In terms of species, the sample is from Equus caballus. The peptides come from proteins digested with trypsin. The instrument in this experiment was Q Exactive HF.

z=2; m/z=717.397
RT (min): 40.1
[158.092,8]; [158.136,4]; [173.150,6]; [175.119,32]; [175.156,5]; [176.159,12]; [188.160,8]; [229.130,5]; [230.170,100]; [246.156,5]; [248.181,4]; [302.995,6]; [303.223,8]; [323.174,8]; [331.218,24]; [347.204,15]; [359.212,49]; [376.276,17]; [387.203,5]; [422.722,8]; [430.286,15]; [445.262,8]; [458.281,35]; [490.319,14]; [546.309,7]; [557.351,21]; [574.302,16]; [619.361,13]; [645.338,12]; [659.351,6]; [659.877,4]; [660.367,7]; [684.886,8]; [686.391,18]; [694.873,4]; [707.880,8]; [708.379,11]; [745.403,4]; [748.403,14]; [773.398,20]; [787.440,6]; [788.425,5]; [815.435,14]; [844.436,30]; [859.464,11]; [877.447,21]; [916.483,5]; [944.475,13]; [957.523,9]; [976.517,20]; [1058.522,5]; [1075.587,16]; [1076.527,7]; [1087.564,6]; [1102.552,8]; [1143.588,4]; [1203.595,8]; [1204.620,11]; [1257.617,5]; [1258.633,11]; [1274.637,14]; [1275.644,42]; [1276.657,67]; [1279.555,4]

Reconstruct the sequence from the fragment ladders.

Precursor at m/z 717.397 and 2+, hence neutral mass 1432.779 Da.

Starting from water plus a proton (19.018), the y series reads from the C-terminus:
y1 376.276: +357.258 = K(+229.16)
y2 490.319: +114.043 = N
y3 619.361: +129.042 = E
y4 748.403: +129.042 = E
y5 877.447: +129.044 = E
y6 976.517: +99.070 = V
y7 1075.587: +99.070 = V
Spacing between the final y ion and MH+: 358.20 = E with the terminal +229.16

b series (read from the N-terminus; start 1.007, a proton):
b1 359.212: +358.205 = E with the terminal +229.16
b2 458.281: +99.069 = V
b3 557.351: +99.070 = V
b4 686.391: +129.040 = E
b5 815.435: +129.044 = E
b6 944.475: +129.040 = E
b7 1058.522: +114.047 = N
From the final b ion to the whole peptide (MH+ minus water): 357.25 = K(+229.16)

Result: (tmt)-EVVEEENK(tmt), 1432.782 Da (calculated).

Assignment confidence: confident
Peak labels: whole tag at 230.170; b1 at 359.212; b2 at 458.281; a1 at 331.218; b3 at 557.351; y5 at 877.447; y6 at 976.517; b4 at 686.391; y1 at 376.276; y7 at 1075.587; a2 at 430.286; y2 at 490.319; y4 at 748.403; b5 at 815.435; b6 at 944.475; y3 at 619.361; a5 at 787.440; a6 at 916.483; b7 at 1058.522
Probable co-eluting peptide: (tmt)-TNEAQAIETAR [z=2] - y1 at 175.119; y2 at 246.156; y3 at 347.204; b2 at 445.262; b3 at 574.302; b4 at 645.338; y6 at 660.367; b5 at 773.398; y7 at 788.425; b6 at 844.436; y8 at 859.464; b7 at 957.523; y10 at 1102.552; b10 at 1258.633